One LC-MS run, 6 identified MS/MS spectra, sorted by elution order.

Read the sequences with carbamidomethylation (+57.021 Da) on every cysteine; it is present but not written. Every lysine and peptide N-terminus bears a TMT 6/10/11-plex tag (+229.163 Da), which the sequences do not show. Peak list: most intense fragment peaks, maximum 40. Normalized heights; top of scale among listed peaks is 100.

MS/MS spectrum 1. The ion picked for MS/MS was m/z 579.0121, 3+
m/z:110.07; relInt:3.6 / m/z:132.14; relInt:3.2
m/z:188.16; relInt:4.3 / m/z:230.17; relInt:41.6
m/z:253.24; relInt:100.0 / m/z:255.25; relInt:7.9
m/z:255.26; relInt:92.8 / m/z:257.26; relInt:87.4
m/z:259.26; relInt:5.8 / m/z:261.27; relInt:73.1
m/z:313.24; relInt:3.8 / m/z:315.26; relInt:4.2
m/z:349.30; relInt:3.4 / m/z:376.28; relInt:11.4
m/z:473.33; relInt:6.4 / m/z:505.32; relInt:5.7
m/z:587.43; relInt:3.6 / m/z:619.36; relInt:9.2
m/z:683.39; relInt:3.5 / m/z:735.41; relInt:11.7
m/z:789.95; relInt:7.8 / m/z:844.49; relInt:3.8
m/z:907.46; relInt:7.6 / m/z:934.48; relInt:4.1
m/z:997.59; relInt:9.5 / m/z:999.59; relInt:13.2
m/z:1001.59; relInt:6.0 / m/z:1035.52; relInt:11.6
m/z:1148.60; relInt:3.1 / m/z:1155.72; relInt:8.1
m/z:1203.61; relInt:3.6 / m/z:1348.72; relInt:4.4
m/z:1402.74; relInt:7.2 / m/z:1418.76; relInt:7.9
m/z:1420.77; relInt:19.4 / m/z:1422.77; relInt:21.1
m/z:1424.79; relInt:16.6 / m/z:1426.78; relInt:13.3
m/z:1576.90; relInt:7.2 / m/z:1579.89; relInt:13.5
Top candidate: LKQGDTEEK
Confidence: very likely, 90%
Ions assigned:
m/z:110.07; relInt:3.6; id:? / m/z:132.14; relInt:3.2; id:?
m/z:188.16; relInt:4.3; id:? / m/z:230.17; relInt:41.6; id:tag ion
m/z:253.24; relInt:100.0; id:? / m/z:255.25; relInt:7.9; id:?
m/z:255.26; relInt:92.8; id:? / m/z:257.26; relInt:87.4; id:?
m/z:259.26; relInt:5.8; id:? / m/z:261.27; relInt:73.1; id:?
m/z:313.24; relInt:3.8; id:? / m/z:315.26; relInt:4.2; id:a1
m/z:349.30; relInt:3.4; id:? / m/z:376.28; relInt:11.4; id:y1
m/z:473.33; relInt:6.4; id:? / m/z:505.32; relInt:5.7; id:y2
m/z:587.43; relInt:3.6; id:? / m/z:619.36; relInt:9.2; id:?
m/z:683.39; relInt:3.5; id:? / m/z:735.41; relInt:11.7; id:y4
m/z:789.95; relInt:7.8; id:? / m/z:844.49; relInt:3.8; id:?
m/z:907.46; relInt:7.6; id:y6 / m/z:934.48; relInt:4.1; id:?
m/z:997.59; relInt:9.5; id:? / m/z:999.59; relInt:13.2; id:?
m/z:1001.59; relInt:6.0; id:? / m/z:1035.52; relInt:11.6; id:y7
m/z:1148.60; relInt:3.1; id:? / m/z:1155.72; relInt:8.1; id:?
m/z:1203.61; relInt:3.6; id:? / m/z:1348.72; relInt:4.4; id:?
m/z:1402.74; relInt:7.2; id:? / m/z:1418.76; relInt:7.9; id:?
m/z:1420.77; relInt:19.4; id:? / m/z:1422.77; relInt:21.1; id:?
m/z:1424.79; relInt:16.6; id:? / m/z:1426.78; relInt:13.3; id:?
m/z:1576.90; relInt:7.2; id:? / m/z:1579.89; relInt:13.5; id:?

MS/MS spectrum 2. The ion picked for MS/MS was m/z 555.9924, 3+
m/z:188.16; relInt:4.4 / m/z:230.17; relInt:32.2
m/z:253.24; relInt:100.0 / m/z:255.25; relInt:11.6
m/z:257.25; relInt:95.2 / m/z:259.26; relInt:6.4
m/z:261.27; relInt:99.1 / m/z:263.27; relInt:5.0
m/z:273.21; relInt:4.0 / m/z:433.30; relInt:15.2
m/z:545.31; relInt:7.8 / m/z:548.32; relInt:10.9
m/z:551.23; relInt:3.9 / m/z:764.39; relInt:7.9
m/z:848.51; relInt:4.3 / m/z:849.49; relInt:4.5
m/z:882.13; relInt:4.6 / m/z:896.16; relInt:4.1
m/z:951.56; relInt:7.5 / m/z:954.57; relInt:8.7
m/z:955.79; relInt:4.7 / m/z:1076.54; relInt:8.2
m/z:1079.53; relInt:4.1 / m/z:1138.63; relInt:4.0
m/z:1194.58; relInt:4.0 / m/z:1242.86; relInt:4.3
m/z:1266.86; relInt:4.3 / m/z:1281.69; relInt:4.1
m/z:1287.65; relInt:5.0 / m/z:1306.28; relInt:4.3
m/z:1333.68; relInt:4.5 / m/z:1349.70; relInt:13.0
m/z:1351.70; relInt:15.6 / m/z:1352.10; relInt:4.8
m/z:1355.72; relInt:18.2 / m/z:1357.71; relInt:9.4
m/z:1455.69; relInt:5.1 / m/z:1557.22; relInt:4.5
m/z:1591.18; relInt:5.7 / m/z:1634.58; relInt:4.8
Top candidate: SLDKTDDGK
Confidence: very likely, 90%
Ions assigned:
m/z:188.16; relInt:4.4; id:? / m/z:230.17; relInt:32.2; id:tag ion
m/z:253.24; relInt:100.0; id:? / m/z:255.25; relInt:11.6; id:?
m/z:257.25; relInt:95.2; id:? / m/z:259.26; relInt:6.4; id:?
m/z:261.27; relInt:99.1; id:? / m/z:263.27; relInt:5.0; id:?
m/z:273.21; relInt:4.0; id:? / m/z:433.30; relInt:15.2; id:y2
m/z:545.31; relInt:7.8; id:b3 / m/z:548.32; relInt:10.9; id:y3
m/z:551.23; relInt:3.9; id:? / m/z:764.39; relInt:7.9; id:y5
m/z:848.51; relInt:4.3; id:? / m/z:849.49; relInt:4.5; id:?
m/z:882.13; relInt:4.6; id:? / m/z:896.16; relInt:4.1; id:?
m/z:951.56; relInt:7.5; id:? / m/z:954.57; relInt:8.7; id:?
m/z:955.79; relInt:4.7; id:? / m/z:1076.54; relInt:8.2; id:?
m/z:1079.53; relInt:4.1; id:? / m/z:1138.63; relInt:4.0; id:?
m/z:1194.58; relInt:4.0; id:? / m/z:1242.86; relInt:4.3; id:?
m/z:1266.86; relInt:4.3; id:? / m/z:1281.69; relInt:4.1; id:?
m/z:1287.65; relInt:5.0; id:? / m/z:1306.28; relInt:4.3; id:?
m/z:1333.68; relInt:4.5; id:? / m/z:1349.70; relInt:13.0; id:?
m/z:1351.70; relInt:15.6; id:? / m/z:1352.10; relInt:4.8; id:?
m/z:1355.72; relInt:18.2; id:? / m/z:1357.71; relInt:9.4; id:?
m/z:1455.69; relInt:5.1; id:? / m/z:1557.22; relInt:4.5; id:?
m/z:1591.18; relInt:5.7; id:? / m/z:1634.58; relInt:4.8; id:?

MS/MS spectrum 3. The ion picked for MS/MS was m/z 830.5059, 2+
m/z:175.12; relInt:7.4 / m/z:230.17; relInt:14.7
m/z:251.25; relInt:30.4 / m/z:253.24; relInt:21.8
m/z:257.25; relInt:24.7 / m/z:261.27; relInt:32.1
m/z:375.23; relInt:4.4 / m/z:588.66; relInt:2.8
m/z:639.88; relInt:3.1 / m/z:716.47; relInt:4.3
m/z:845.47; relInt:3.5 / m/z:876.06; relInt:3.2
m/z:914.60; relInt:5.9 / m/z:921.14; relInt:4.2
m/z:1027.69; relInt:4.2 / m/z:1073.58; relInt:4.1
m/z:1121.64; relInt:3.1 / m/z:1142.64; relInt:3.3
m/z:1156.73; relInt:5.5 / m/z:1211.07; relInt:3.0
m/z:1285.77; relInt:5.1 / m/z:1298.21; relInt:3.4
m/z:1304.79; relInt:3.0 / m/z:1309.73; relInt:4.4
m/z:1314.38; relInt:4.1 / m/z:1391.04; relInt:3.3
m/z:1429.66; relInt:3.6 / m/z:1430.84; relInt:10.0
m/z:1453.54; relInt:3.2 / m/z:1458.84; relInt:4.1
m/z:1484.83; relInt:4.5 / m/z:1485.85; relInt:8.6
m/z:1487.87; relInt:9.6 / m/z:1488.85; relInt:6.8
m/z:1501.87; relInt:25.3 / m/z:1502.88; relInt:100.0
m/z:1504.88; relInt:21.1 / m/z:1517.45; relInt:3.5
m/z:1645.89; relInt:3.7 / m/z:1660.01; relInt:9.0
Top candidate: KEVVIEETVR
Confidence: very likely, 90%
Ions assigned:
m/z:175.12; relInt:7.4; id:y1 / m/z:230.17; relInt:14.7; id:tag ion
m/z:251.25; relInt:30.4; id:? / m/z:253.24; relInt:21.8; id:?
m/z:257.25; relInt:24.7; id:? / m/z:261.27; relInt:32.1; id:?
m/z:375.23; relInt:4.4; id:y3 / m/z:588.66; relInt:2.8; id:?
m/z:639.88; relInt:3.1; id:? / m/z:716.47; relInt:4.3; id:b2
m/z:845.47; relInt:3.5; id:y7 / m/z:876.06; relInt:3.2; id:?
m/z:914.60; relInt:5.9; id:b4 / m/z:921.14; relInt:4.2; id:?
m/z:1027.69; relInt:4.2; id:b5 / m/z:1073.58; relInt:4.1; id:y9
m/z:1121.64; relInt:3.1; id:? / m/z:1142.64; relInt:3.3; id:?
m/z:1156.73; relInt:5.5; id:b6 / m/z:1211.07; relInt:3.0; id:?
m/z:1285.77; relInt:5.1; id:b7 / m/z:1298.21; relInt:3.4; id:?
m/z:1304.79; relInt:3.0; id:? / m/z:1309.73; relInt:4.4; id:?
m/z:1314.38; relInt:4.1; id:? / m/z:1391.04; relInt:3.3; id:?
m/z:1429.66; relInt:3.6; id:? / m/z:1430.84; relInt:10.0; id:?
m/z:1453.54; relInt:3.2; id:? / m/z:1458.84; relInt:4.1; id:?
m/z:1484.83; relInt:4.5; id:? / m/z:1485.85; relInt:8.6; id:?
m/z:1487.87; relInt:9.6; id:? / m/z:1488.85; relInt:6.8; id:?
m/z:1501.87; relInt:25.3; id:? / m/z:1502.88; relInt:100.0; id:?
m/z:1504.88; relInt:21.1; id:? / m/z:1517.45; relInt:3.5; id:?
m/z:1645.89; relInt:3.7; id:? / m/z:1660.01; relInt:9.0; id:prec

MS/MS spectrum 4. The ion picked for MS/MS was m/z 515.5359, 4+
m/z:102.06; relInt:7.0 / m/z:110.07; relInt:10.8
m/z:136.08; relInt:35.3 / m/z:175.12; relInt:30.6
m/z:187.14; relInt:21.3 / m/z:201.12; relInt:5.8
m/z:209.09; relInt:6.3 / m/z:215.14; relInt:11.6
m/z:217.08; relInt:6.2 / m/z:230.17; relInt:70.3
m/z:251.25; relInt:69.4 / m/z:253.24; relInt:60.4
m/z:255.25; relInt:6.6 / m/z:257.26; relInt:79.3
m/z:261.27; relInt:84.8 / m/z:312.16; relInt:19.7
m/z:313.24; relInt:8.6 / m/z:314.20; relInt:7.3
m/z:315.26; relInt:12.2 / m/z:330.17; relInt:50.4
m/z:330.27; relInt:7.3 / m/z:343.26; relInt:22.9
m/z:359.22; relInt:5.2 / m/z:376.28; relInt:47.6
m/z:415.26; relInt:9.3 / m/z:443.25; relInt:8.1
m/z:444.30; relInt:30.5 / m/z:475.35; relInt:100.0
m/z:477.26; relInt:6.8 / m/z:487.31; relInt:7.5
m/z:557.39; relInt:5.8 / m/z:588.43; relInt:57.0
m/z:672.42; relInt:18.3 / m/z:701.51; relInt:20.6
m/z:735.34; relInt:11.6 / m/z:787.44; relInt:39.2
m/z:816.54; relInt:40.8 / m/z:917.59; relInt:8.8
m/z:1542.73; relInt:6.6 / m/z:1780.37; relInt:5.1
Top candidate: ITIDDYKEEYRR
Confidence: near certain, 99%
Ions assigned:
m/z:102.06; relInt:7.0; id:immonium E / m/z:110.07; relInt:10.8; id:?
m/z:136.08; relInt:35.3; id:immonium Y / m/z:175.12; relInt:30.6; id:y1
m/z:187.14; relInt:21.3; id:? / m/z:201.12; relInt:5.8; id:?
m/z:209.09; relInt:6.3; id:? / m/z:215.14; relInt:11.6; id:?
m/z:217.08; relInt:6.2; id:? / m/z:230.17; relInt:70.3; id:tag ion
m/z:251.25; relInt:69.4; id:? / m/z:253.24; relInt:60.4; id:?
m/z:255.25; relInt:6.6; id:? / m/z:257.26; relInt:79.3; id:?
m/z:261.27; relInt:84.8; id:? / m/z:312.16; relInt:19.7; id:int TID-H2O
m/z:313.24; relInt:8.6; id:? / m/z:314.20; relInt:7.3; id:y2-NH3
m/z:315.26; relInt:12.2; id:a1 / m/z:330.17; relInt:50.4; id:int TID
m/z:330.27; relInt:7.3; id:? / m/z:343.26; relInt:22.9; id:b1
m/z:359.22; relInt:5.2; id:? / m/z:376.28; relInt:47.6; id:?
m/z:415.26; relInt:9.3; id:? / m/z:443.25; relInt:8.1; id:?
m/z:444.30; relInt:30.5; id:b2 / m/z:475.35; relInt:100.0; id:?
m/z:477.26; relInt:6.8; id:y3-NH3 / m/z:487.31; relInt:7.5; id:?
m/z:557.39; relInt:5.8; id:b3 / m/z:588.43; relInt:57.0; id:?
m/z:672.42; relInt:18.3; id:b4 / m/z:701.51; relInt:20.6; id:?
m/z:735.34; relInt:11.6; id:y5-NH3 / m/z:787.44; relInt:39.2; id:b5
m/z:816.54; relInt:40.8; id:? / m/z:917.59; relInt:8.8; id:?
m/z:1542.73; relInt:6.6; id:? / m/z:1780.37; relInt:5.1; id:?

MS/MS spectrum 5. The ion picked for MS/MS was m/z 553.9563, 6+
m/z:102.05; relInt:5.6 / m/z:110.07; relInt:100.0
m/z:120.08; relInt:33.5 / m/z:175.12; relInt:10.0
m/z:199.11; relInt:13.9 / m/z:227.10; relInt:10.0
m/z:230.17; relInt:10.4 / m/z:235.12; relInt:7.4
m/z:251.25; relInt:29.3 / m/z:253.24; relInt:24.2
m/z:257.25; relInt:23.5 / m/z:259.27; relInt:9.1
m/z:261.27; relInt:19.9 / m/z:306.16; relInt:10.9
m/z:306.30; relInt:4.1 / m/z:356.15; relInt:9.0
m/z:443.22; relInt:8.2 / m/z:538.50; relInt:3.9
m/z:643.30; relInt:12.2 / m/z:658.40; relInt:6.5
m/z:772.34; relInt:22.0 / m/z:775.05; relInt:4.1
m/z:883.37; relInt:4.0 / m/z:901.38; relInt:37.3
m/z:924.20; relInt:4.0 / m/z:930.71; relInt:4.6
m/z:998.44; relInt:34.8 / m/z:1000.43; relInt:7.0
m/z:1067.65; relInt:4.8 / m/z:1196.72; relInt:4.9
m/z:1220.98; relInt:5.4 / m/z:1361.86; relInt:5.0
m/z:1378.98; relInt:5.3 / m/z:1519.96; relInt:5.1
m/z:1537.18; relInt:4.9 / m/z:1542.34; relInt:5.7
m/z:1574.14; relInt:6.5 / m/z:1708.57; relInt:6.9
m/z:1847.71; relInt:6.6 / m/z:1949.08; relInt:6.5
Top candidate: DGKLDKTEFSDFLHPEEAEHMR
Confidence: very likely, 90%
Ions assigned:
m/z:102.05; relInt:5.6; id:immonium E / m/z:110.07; relInt:100.0; id:immonium H
m/z:120.08; relInt:33.5; id:immonium F / m/z:175.12; relInt:10.0; id:y1
m/z:199.11; relInt:13.9; id:int PE-CO / m/z:227.10; relInt:10.0; id:int PE
m/z:230.17; relInt:10.4; id:tag ion / m/z:235.12; relInt:7.4; id:int HP
m/z:251.25; relInt:29.3; id:? / m/z:253.24; relInt:24.2; id:?
m/z:257.25; relInt:23.5; id:? / m/z:259.27; relInt:9.1; id:?
m/z:261.27; relInt:19.9; id:? / m/z:306.16; relInt:10.9; id:y2
m/z:306.30; relInt:4.1; id:? / m/z:356.15; relInt:9.0; id:int PEE
m/z:443.22; relInt:8.2; id:y3 / m/z:538.50; relInt:3.9; id:?
m/z:643.30; relInt:12.2; id:y5 / m/z:658.40; relInt:6.5; id:?
m/z:772.34; relInt:22.0; id:y6 / m/z:775.05; relInt:4.1; id:?
m/z:883.37; relInt:4.0; id:y7-H2O / m/z:901.38; relInt:37.3; id:y7
m/z:924.20; relInt:4.0; id:? / m/z:930.71; relInt:4.6; id:?
m/z:998.44; relInt:34.8; id:y8 / m/z:1000.43; relInt:7.0; id:?
m/z:1067.65; relInt:4.8; id:? / m/z:1196.72; relInt:4.9; id:?
m/z:1220.98; relInt:5.4; id:? / m/z:1361.86; relInt:5.0; id:?
m/z:1378.98; relInt:5.3; id:? / m/z:1519.96; relInt:5.1; id:?
m/z:1537.18; relInt:4.9; id:? / m/z:1542.34; relInt:5.7; id:?
m/z:1574.14; relInt:6.5; id:? / m/z:1708.57; relInt:6.9; id:?
m/z:1847.71; relInt:6.6; id:? / m/z:1949.08; relInt:6.5; id:?

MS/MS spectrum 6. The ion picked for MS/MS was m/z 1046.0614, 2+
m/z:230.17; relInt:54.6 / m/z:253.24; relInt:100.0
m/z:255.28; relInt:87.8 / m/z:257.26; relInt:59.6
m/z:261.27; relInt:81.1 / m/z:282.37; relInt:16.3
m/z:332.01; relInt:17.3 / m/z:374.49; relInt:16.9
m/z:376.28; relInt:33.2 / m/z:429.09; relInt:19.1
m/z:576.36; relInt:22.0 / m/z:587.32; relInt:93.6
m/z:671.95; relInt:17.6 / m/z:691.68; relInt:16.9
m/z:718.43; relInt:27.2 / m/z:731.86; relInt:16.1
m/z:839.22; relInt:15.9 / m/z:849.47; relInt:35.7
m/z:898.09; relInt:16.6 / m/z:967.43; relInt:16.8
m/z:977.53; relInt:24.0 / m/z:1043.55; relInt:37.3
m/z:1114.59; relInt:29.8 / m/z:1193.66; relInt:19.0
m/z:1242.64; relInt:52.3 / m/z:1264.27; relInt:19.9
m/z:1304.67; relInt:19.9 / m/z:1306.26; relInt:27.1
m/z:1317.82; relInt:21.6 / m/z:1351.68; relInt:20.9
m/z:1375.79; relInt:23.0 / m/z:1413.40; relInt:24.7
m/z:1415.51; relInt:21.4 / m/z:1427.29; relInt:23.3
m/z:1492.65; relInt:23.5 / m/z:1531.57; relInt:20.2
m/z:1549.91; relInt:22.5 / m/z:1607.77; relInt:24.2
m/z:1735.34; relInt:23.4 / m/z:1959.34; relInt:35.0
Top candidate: IEDLSQQAQMAAAEK
Confidence: near certain, 99%
Ions assigned:
m/z:230.17; relInt:54.6; id:tag ion / m/z:253.24; relInt:100.0; id:?
m/z:255.28; relInt:87.8; id:? / m/z:257.26; relInt:59.6; id:?
m/z:261.27; relInt:81.1; id:? / m/z:282.37; relInt:16.3; id:?
m/z:332.01; relInt:17.3; id:? / m/z:374.49; relInt:16.9; id:?
m/z:376.28; relInt:33.2; id:y1 / m/z:429.09; relInt:19.1; id:?
m/z:576.36; relInt:22.0; id:y3 / m/z:587.32; relInt:93.6; id:b3
m/z:671.95; relInt:17.6; id:? / m/z:691.68; relInt:16.9; id:?
m/z:718.43; relInt:27.2; id:y5 / m/z:731.86; relInt:16.1; id:?
m/z:839.22; relInt:15.9; id:? / m/z:849.47; relInt:35.7; id:y6
m/z:898.09; relInt:16.6; id:? / m/z:967.43; relInt:16.8; id:?
m/z:977.53; relInt:24.0; id:y7 / m/z:1043.55; relInt:37.3; id:b7
m/z:1114.59; relInt:29.8; id:b8 / m/z:1193.66; relInt:19.0; id:?
m/z:1242.64; relInt:52.3; id:b9 / m/z:1264.27; relInt:19.9; id:?
m/z:1304.67; relInt:19.9; id:y10 / m/z:1306.26; relInt:27.1; id:?
m/z:1317.82; relInt:21.6; id:? / m/z:1351.68; relInt:20.9; id:?
m/z:1375.79; relInt:23.0; id:? / m/z:1413.40; relInt:24.7; id:?
m/z:1415.51; relInt:21.4; id:? / m/z:1427.29; relInt:23.3; id:?
m/z:1492.65; relInt:23.5; id:? / m/z:1531.57; relInt:20.2; id:?
m/z:1549.91; relInt:22.5; id:? / m/z:1607.77; relInt:24.2; id:?
m/z:1735.34; relInt:23.4; id:? / m/z:1959.34; relInt:35.0; id:?

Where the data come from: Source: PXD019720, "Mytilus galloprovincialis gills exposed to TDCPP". Biological source: Mytilus galloprovincialis. Digest: trypsin. What were the spectra measured on? LTQ Orbitrap Elite.